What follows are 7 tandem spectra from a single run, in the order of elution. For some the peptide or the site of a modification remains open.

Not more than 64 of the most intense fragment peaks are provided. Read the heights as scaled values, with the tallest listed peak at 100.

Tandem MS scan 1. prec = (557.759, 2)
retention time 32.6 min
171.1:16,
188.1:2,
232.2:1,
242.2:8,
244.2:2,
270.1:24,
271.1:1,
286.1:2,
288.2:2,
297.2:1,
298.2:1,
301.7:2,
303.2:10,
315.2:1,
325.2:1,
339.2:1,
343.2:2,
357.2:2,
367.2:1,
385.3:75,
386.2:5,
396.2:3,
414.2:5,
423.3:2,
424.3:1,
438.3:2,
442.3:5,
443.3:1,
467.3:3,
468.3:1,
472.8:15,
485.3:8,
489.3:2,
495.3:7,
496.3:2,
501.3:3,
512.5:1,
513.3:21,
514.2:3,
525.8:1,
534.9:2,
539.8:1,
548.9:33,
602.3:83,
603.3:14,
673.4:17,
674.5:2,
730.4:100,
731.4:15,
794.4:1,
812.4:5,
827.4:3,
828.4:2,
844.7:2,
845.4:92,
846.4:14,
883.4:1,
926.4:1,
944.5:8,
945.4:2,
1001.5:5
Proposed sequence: unidentified

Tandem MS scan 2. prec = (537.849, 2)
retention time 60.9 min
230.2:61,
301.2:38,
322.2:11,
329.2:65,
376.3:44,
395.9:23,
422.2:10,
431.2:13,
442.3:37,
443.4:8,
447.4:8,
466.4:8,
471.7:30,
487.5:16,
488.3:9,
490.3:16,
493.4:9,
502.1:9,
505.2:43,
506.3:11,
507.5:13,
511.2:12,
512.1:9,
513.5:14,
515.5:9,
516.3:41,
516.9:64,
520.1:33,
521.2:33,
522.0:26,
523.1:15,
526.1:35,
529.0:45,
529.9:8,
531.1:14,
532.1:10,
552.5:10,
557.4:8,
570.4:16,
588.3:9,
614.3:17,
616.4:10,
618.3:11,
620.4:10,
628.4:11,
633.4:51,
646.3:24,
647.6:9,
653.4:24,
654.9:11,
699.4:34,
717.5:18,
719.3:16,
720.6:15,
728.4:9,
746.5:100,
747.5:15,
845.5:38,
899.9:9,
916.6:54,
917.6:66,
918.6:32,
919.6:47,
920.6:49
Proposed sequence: not identified

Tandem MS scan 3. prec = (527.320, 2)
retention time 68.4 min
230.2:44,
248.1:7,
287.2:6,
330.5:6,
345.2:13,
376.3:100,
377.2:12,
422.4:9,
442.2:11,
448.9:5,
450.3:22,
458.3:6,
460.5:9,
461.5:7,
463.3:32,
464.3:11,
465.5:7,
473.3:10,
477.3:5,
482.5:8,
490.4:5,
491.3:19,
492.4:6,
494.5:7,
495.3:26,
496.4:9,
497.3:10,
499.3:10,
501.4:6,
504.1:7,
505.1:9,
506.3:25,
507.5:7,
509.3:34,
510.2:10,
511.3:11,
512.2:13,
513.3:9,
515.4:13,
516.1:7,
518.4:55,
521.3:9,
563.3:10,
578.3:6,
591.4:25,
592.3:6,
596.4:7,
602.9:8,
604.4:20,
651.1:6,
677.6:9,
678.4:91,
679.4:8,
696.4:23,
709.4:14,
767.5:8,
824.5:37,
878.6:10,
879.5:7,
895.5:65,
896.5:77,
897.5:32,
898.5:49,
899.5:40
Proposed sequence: none found

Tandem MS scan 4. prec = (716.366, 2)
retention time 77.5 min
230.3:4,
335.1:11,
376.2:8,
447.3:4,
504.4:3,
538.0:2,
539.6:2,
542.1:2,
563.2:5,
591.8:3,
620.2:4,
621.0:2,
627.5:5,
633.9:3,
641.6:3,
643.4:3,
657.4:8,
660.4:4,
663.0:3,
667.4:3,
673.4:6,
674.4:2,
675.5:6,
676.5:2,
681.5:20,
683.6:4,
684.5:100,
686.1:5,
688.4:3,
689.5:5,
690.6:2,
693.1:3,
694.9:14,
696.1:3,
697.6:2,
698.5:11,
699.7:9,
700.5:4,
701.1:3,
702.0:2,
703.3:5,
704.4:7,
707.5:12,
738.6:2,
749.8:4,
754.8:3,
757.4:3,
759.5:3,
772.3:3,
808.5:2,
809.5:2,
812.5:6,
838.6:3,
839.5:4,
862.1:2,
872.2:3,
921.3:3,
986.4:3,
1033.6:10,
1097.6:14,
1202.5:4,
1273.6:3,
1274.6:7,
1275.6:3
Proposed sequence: (tmt)-ALNM(ox)PPLDC(cam)R
Estimated confidence: 0.40
Fragment matches:
| m/z | ion |
|---|---|
| 1097.6 | b8 |
| 707.5 | prec-H2O^2 |
| 335.1 | y2 |
| 657.4 | b4-H2O |
| 675.5 | b4 |
| 563.2 | y4 |
| 660.4 | y5 |
| 772.3 | b5 |
| 757.4 | y6 |
| 676.5 | b4+i |

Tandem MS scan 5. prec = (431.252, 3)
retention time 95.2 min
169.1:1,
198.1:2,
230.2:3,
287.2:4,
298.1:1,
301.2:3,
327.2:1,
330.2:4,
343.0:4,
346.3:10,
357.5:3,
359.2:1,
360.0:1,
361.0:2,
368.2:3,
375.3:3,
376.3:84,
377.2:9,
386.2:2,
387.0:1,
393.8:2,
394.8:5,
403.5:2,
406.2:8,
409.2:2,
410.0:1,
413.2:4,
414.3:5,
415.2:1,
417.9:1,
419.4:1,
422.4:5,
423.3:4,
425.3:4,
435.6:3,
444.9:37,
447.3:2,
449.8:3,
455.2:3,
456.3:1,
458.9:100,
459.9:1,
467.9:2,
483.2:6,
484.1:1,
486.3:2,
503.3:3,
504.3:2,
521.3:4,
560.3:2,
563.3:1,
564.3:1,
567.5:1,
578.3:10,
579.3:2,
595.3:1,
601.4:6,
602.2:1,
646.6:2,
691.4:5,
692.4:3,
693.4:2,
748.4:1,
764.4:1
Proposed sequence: (tmt)-QNEIMAK(tmt)
Estimated confidence: 0.60
Fragment matches:
| m/z | ion |
|---|---|
| 458.9 | b6^2 |
| 376.3 | y1 |
| 578.3 | y3 |
| 346.3 | y4^2 |
| 377.2 | y1+i |
| 601.4 | b3 |
| 691.4 | y4 |
| 330.2 | a1 |
| 455.2 | b2-NH3 |
| 692.4 | y4+i |
| 467.9 | y6^2 |
| 579.3 | y3+i |
| 602.2 | b3+i |
| 456.3 | b2-NH3+i |

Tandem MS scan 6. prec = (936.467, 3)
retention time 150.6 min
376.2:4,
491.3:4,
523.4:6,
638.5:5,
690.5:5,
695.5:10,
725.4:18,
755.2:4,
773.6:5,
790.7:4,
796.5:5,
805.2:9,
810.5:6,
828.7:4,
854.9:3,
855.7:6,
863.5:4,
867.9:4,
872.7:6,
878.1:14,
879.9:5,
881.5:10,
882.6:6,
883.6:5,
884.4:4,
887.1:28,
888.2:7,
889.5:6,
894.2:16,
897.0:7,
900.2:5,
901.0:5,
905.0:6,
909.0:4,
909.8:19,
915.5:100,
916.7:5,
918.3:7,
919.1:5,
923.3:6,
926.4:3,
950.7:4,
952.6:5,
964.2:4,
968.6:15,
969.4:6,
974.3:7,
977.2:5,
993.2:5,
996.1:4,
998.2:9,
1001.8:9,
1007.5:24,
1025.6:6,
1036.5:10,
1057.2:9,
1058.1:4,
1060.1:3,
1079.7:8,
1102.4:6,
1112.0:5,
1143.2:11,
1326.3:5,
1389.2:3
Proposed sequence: none found

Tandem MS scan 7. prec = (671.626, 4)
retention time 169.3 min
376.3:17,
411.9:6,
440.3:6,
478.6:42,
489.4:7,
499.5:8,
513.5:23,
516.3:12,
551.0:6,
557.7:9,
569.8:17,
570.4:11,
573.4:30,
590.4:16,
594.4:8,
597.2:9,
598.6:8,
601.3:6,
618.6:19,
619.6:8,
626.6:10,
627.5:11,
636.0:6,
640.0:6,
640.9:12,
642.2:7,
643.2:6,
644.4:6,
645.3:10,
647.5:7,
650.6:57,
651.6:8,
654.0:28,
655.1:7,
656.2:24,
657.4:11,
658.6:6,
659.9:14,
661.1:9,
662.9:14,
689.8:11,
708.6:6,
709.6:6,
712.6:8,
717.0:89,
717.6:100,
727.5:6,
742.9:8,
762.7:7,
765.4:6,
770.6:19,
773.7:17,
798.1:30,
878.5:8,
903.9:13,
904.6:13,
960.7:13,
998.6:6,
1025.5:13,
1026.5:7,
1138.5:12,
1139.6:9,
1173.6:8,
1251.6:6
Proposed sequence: no confident match

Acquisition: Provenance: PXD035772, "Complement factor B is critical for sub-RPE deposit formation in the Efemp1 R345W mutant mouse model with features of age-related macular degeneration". Species of origin: Mus musculus. Whole eyes minus lens; reduction, alkylation, ethanol-chloroform precipitation, trypsin digestion, TMT11 labelling, pooled, high-pH reversed-phase fractionation into 12 fractions, SPS-MS3 on Orbitrap Fusion Lumos. Peptides were generated by digestion with trypsin. Fragment spectra were generated by CID and measured on Orbitrap Fusion Lumos. Fragments were measured at unit resolution, so match them within 0.5 m/z.